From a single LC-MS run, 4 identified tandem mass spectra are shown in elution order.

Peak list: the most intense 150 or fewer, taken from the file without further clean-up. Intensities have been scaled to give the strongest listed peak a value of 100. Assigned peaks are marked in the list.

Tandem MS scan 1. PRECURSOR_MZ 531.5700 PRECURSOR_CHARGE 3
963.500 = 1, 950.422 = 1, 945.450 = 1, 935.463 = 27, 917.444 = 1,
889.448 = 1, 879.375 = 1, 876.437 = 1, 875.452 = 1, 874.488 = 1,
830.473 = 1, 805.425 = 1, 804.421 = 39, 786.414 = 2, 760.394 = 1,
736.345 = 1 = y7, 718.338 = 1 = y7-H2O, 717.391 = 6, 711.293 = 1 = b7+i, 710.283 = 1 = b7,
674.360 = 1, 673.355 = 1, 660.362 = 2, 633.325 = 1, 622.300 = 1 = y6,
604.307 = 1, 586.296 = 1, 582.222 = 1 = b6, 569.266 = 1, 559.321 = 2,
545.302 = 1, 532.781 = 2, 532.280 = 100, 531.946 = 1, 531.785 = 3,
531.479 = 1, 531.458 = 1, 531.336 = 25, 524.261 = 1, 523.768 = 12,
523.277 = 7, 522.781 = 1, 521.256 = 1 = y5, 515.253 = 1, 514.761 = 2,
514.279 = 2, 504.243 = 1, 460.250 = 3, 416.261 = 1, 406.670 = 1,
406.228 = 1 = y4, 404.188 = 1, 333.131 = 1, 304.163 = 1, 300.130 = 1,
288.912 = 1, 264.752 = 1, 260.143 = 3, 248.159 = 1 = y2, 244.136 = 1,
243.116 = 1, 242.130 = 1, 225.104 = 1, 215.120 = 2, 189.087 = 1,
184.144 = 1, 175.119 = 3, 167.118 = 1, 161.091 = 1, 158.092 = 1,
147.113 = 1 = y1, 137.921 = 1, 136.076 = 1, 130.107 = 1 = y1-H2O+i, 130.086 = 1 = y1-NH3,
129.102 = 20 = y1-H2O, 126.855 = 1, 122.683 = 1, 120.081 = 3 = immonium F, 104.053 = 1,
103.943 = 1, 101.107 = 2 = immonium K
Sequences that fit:
#1 GSAHNDQFNTDGTTK (90%)
Elemental formula: C64H97N21O27; Monoisotopic mass: 1591.6863 Da; Precursor mass error: +1.2 ppm; Protein's organism: Cellulophaga lytica
Likely co-fragmented peptide: KMSGTVGVER (2+, m/z 532.28): y1 175.119, b2 260.143, y2 304.163, y4 460.250, y5 559.321, b6 604.307, y6 660.362, y7 717.391, y8 804.421, b9 889.448, y9 935.463

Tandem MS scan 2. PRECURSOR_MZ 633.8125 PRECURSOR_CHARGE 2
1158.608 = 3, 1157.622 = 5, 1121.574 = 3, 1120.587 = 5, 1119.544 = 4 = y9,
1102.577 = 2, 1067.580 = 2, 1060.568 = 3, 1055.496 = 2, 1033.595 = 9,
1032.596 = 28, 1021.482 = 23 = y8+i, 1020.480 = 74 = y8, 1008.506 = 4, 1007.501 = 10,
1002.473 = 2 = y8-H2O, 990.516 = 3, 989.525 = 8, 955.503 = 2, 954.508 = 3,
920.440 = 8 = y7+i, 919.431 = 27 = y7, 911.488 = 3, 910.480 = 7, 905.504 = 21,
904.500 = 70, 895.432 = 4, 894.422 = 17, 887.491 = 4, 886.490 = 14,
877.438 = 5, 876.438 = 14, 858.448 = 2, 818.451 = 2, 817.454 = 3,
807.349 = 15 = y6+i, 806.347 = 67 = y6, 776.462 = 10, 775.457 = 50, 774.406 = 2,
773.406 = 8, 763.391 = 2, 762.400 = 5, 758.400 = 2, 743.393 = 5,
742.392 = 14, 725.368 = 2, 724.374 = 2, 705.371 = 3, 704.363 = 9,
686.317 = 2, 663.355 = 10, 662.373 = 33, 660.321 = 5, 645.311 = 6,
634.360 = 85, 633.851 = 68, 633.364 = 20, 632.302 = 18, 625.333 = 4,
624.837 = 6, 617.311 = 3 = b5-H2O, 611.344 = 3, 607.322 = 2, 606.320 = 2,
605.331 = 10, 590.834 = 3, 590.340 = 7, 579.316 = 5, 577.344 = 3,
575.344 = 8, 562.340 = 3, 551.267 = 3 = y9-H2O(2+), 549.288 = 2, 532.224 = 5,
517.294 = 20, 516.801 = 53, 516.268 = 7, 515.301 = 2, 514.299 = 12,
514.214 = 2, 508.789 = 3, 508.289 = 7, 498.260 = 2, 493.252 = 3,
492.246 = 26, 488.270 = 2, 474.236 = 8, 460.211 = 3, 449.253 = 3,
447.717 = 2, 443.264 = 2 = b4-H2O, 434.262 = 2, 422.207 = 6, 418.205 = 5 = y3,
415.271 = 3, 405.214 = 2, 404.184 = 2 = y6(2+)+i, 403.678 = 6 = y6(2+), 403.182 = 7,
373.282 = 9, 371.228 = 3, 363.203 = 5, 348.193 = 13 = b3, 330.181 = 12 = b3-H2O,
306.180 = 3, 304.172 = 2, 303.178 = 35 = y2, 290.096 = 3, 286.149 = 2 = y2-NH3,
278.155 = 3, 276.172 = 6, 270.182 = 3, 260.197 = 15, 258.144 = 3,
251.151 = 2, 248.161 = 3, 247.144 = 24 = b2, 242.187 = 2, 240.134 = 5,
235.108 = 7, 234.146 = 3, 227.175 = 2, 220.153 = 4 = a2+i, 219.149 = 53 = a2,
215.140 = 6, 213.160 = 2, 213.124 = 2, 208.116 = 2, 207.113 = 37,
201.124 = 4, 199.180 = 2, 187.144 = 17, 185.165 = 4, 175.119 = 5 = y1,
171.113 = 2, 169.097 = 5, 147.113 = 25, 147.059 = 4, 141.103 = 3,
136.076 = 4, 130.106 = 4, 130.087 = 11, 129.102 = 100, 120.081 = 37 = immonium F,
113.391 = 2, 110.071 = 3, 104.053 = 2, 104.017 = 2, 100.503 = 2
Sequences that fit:
#1 FVTLC[+71.0371]DVDQR (90%)
Protein's organism: Cellulophaga lytica
Likely co-fragmented peptide: SFKEISSDILK (2+, m/z 633.85): y1 147.113, b2 235.108, y2 260.197, b3 363.203, y3 373.282, b4 492.246, y5 575.344, b5 605.331, y6 662.373, y7 775.457, b8 894.422, y8 904.500, b9 1007.501, y9 1032.596, b10 1120.587

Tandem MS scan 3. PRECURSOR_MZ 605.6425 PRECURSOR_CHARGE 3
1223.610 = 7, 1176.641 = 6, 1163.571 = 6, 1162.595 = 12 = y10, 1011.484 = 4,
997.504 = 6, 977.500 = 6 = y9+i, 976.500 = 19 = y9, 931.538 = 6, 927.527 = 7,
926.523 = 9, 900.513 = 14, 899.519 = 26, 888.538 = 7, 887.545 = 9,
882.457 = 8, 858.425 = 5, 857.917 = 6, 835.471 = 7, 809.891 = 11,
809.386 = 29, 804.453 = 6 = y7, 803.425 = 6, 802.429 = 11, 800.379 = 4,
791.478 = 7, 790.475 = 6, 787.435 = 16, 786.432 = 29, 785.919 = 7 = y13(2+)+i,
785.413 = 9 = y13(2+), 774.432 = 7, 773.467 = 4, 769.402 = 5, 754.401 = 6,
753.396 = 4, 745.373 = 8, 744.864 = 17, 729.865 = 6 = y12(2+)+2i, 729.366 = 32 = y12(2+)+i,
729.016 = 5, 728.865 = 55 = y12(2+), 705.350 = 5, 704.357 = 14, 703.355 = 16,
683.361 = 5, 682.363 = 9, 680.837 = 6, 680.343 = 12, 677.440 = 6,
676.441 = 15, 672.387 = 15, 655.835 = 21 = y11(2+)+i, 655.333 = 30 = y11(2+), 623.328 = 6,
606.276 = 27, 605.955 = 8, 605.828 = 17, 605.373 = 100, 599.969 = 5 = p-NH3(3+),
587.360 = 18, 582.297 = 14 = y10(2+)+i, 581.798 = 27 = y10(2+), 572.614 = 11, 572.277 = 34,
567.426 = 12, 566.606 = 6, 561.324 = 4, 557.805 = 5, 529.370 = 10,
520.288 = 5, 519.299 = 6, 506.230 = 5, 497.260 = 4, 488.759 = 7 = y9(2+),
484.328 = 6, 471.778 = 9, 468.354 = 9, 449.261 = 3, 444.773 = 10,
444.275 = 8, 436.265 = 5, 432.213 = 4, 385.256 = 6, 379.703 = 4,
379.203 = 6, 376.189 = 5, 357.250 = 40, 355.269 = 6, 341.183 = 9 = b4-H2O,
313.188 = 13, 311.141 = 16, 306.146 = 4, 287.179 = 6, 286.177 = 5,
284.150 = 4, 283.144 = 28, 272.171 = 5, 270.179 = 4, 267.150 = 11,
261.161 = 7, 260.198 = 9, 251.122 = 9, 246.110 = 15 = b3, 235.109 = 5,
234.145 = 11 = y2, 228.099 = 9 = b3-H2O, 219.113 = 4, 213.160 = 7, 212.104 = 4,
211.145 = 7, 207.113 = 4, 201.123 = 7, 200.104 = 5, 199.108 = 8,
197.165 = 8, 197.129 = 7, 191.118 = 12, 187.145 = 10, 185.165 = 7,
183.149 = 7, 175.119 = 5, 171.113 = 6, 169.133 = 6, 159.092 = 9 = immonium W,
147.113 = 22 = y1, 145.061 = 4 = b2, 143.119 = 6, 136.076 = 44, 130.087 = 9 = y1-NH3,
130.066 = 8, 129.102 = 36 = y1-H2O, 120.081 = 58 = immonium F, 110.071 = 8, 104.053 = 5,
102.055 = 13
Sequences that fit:
#1 SGTIFFWGDDRSVLSK (99%)
Elemental formula: C83H123N21O25; Monoisotopic mass: 1813.8999 Da; Precursor mass error: +3.2 ppm; Protein's organism: Cellulophaga lytica

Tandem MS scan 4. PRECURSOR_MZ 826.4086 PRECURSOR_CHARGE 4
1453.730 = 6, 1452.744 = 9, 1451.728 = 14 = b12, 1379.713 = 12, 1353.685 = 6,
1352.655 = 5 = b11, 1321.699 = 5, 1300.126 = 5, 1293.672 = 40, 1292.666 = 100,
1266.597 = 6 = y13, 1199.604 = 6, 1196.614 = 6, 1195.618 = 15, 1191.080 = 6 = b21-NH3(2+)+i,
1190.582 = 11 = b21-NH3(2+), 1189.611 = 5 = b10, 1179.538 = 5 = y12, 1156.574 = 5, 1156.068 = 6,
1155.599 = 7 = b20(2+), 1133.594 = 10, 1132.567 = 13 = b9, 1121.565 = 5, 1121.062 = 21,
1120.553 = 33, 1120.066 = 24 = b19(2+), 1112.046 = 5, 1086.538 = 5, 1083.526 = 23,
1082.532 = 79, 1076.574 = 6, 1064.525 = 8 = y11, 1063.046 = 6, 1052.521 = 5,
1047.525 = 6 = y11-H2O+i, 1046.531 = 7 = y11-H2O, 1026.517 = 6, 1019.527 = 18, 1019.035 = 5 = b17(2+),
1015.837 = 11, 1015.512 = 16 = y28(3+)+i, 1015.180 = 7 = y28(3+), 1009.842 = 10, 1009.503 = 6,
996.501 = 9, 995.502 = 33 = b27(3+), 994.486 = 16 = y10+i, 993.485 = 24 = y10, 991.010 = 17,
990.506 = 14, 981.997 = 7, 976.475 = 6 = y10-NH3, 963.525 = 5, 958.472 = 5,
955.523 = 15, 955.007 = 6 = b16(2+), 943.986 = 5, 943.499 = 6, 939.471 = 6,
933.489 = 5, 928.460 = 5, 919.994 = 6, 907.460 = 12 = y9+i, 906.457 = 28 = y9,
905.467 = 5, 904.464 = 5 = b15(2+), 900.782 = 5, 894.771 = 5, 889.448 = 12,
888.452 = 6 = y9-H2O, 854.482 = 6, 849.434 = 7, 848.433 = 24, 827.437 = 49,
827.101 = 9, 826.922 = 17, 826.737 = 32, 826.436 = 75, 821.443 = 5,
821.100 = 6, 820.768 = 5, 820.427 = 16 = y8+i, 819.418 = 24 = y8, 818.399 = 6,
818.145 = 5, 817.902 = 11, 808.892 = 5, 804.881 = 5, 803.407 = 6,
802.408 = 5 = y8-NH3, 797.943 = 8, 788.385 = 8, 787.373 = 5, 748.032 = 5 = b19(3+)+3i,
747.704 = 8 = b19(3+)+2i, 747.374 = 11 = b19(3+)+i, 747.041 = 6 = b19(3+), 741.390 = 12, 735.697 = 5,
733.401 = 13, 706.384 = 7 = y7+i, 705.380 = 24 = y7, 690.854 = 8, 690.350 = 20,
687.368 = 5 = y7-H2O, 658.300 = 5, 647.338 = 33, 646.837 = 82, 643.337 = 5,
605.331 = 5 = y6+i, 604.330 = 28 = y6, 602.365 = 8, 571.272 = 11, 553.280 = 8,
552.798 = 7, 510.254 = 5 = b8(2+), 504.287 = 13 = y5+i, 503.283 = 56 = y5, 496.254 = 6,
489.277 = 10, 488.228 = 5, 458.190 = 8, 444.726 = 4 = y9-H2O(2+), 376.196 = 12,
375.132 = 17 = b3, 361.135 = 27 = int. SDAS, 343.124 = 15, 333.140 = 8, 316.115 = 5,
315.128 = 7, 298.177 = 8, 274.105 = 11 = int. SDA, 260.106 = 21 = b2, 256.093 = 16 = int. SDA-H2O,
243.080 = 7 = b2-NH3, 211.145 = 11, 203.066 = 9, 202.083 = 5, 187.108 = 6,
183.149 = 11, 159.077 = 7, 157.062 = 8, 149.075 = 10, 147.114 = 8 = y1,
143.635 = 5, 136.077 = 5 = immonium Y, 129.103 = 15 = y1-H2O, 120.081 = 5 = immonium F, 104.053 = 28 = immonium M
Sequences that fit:
#1 MQDILDRFLGYVKIDTQSDASSNTTPSTAK (90%)
Elemental formula: C141H228N38O51S; Monoisotopic mass: 3301.6136 Da; Precursor mass error: -2.5 ppm; Protein's organism: Cellulophaga lytica

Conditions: The study's record names Cellulophaga lytica and Pseudosulfitobacter pseudonitzschiae. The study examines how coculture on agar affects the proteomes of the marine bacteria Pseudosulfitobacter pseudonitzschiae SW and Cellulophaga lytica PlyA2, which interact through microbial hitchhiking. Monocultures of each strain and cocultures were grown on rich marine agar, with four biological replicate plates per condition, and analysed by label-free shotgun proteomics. Recorded for this sample: material: cells from agar colonies; medium: RMAR agar (1.2% agar). The protease here was trypsin. Instrument: Orbitrap Exploris 480 (fragmentation by HCD).